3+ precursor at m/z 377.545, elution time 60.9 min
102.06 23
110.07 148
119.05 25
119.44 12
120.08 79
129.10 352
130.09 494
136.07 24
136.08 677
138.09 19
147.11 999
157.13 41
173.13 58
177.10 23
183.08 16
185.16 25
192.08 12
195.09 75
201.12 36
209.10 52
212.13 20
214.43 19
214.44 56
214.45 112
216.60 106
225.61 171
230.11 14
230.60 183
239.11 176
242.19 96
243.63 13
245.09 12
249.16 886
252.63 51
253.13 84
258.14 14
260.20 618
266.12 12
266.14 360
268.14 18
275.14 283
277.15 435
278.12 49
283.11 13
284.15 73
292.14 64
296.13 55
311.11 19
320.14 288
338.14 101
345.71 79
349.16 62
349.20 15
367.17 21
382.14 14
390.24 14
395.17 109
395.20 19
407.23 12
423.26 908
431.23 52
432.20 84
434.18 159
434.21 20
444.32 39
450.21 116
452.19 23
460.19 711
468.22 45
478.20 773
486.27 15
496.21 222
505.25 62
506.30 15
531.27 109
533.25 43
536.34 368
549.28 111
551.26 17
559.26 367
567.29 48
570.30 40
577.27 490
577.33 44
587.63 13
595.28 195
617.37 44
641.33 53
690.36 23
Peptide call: EAHGTVIYIK [99%]
Modified residues: none | Theoretical neutral mass: 1129.6132 Da | Cleavages seen: 7 of 9 | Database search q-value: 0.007 | Order not shown by the fragments: E1-H3
Assignments: 147.11 = y1 | 260.20 = y2 | 423.26 = y3 | 212.13 = y3++ | 536.34 = y4 | 338.14 = b3 | 395.17 = b4 | 496.21 = b5 | 595.28 = b6 | 129.10 = y1-H2O | 130.09 = y1-NH3 | 242.19 = y2-H2O | 183.08 = b2-H2O | 320.14 = b3-H2O | 478.20 = b5-H2O | 577.27 = b6-H2O | 690.36 = b7-H2O | 102.06 = a1 | 367.17 = a4 | 468.22 = a5 | 567.29 = a6 | 173.13 = int. TV-CO | 195.09 = int. HG | 201.12 = int. TV | 209.10 = int. AH | 249.16 = int. IY-CO | 258.14 = int. GTV | 277.15 = int. IY | 278.12 = int. HGT-H2O | 296.13 = int. HGT | 390.24 = int. IYI | 110.07 = imm(H) | 136.08 = imm(Y)

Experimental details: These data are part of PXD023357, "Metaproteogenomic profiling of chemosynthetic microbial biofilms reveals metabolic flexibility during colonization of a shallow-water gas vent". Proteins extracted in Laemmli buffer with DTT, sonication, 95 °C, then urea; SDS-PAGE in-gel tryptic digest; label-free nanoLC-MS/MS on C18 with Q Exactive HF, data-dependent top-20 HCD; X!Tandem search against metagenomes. Sample details: organism: microbial mat metagenome (Epsilon- and Gammaproteobacteria); material: filamentous microbial biofilm; setting: shallow-water marine gas vent, about 3 m depth; extract: total protein, Laemmli buffer and urea, in-gel trypsin digest; method: label-free nanoLC-MS/MS, C18, Q Exactive HF, data-dependent acquisition. Enzyme used for proteolysis: trypsin.